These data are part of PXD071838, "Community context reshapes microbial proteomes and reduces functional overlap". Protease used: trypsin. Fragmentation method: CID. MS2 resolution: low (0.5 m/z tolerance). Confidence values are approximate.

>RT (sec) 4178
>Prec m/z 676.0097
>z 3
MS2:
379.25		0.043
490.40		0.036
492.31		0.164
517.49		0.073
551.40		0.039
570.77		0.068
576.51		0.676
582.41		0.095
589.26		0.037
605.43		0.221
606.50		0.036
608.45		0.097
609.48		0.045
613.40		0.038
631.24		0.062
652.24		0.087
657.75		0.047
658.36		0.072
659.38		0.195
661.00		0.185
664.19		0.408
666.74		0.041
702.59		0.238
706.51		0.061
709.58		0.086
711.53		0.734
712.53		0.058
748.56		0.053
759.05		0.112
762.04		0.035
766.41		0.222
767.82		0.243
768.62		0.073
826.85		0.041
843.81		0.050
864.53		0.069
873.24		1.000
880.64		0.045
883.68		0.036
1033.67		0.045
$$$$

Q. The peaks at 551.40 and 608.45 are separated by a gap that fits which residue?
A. Observed difference: 57.05. Matching residue: glycine (G). Residue mass: 57.02.

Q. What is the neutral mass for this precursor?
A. It comes to 2025.007 Da, via (m/z − 1.00728) × 3.

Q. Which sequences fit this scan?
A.
* (pyro)-QAVPLLTTDAPAVGTGM(ox)EQK [0.99]

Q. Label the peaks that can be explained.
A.
  379.25 b(4)+
  492.31 b(5)+
  517.49 y(10)++
  551.40 y(4)+
  605.43 b(6)+
  606.50 b(6)+ M+1
  608.45 y(5)+
  609.48 y(5)+ M+1
  659.38 b(14)++
  661.00 y(13)++
  702.59 y(14)-H2O++
  706.51 b(7)+
  711.53 y(14)++
  759.05 y(15)-H2O++
  766.41 y(7)+
  767.82 y(15)++
  873.24 y(17)++
  1033.67 y(10)+

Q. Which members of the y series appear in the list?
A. y4, y5, y7, y10, y13, y14, y15 and y17.

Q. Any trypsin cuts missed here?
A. No, none.

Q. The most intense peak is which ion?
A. m/z 873.24 is identified as y(17)++, representing the last 17 residues (PLLTTDAPAVGTGMEQK), charge 2+.

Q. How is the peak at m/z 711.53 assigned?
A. The ion y(14)++ accounts for m/z 711.53: the last 14 residues (TTDAPAVGTGMEQK), charge 2+.